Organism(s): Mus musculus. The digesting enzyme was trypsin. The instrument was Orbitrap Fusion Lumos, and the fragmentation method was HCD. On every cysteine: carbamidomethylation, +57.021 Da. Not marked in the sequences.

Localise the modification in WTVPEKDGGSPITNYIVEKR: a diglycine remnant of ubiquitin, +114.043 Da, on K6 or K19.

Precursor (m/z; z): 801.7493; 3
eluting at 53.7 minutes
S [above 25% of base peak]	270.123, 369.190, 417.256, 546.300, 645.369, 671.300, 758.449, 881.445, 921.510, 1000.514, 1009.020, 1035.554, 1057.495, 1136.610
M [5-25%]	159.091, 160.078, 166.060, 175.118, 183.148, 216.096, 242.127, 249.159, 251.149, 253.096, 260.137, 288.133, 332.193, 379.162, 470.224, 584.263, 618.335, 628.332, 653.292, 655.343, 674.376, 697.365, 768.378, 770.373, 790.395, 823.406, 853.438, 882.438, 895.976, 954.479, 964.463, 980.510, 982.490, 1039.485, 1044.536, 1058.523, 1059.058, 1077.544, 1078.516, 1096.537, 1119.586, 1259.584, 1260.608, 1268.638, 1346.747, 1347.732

Supporting ion data: y4 at 645.369, y5 at 758.449 and y8 at 1136.610. Fit: K19, not K6. The position is K19, as in WTVPEKDGGSPITNYIVEK(gg)R.

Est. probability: 0.99
Explained peaks:
175.118 → y1
417.256 → y2
546.300 → y3
645.369 → y4
758.449 → y5
921.510 → y6
1035.554 → y7
1136.610 → y8
1346.747 → y10
895.976 → y15(2+)
1009.020 → y17(2+)
288.133 → b2
1057.495 → b10
823.406 → b15(2+)
628.332 → y4-17
1119.586 → y8-17
1000.514 → y17-17(2+)
270.123 → b2-18
369.190 → b3-18
1039.485 → b10-18
260.137 → a2
216.096 → internal-TN
379.162 → internal-TNY
470.224 → internal-PEKD
584.263 → internal-PEKDGG
159.091 → imm(W)